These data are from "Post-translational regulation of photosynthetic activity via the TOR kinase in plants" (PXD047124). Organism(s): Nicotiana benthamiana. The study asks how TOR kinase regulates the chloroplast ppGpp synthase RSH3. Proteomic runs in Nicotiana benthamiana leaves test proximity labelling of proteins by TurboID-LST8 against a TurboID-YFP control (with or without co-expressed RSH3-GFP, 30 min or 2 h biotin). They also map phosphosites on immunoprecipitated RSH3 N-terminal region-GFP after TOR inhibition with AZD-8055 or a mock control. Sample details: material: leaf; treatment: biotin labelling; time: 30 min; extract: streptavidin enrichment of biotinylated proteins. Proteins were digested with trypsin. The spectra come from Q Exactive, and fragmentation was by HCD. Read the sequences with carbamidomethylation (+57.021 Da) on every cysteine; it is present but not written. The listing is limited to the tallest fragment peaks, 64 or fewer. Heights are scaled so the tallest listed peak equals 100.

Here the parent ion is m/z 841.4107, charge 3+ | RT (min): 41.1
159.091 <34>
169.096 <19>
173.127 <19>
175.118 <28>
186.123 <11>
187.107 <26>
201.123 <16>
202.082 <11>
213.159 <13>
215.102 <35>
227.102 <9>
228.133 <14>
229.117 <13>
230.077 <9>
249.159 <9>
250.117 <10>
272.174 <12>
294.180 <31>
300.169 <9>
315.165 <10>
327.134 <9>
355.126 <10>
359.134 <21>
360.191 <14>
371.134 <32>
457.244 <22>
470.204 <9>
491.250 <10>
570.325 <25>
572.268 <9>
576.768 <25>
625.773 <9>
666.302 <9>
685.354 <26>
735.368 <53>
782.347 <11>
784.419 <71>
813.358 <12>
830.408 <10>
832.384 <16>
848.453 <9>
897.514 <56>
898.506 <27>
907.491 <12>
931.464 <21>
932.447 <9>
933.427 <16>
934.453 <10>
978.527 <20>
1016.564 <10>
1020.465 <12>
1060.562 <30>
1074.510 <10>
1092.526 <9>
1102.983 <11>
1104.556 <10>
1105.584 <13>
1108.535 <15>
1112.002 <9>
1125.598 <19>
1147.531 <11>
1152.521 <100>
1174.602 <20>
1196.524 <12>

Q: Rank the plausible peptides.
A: VDGN[Deamidated]GKPYVTDNSNYIVDLYFK (fairly confident)

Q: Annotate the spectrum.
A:
ion	m/z
y2+	294.180
y3+	457.244
y4+	570.325
y5+	685.354
y6+	784.419
y7+	897.514
y8+	1060.562
y9+	1174.602
b2+	215.102
b6+	572.268
b8+	832.384
b9+	931.464
b11+	1147.531
b15++	813.358
b13-NH3++	666.302
a2+	187.107
GN[Deamidated]G internal	230.077
PYV internal	360.191
YIVD internal	491.250

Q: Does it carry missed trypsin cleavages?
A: No.

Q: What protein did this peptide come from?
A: ribose-5-phosphate isomerase (LOC104221680, A0A1U7VT74, Nicotiana sylvestris), residues 220 to 241 (not unique: other genes encoding it, 1).

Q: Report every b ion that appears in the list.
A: b2, b6, b8, b9, b11 and b15.

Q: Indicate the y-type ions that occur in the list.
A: y2, y3, y4, y5, y6, y7, y8 and y9.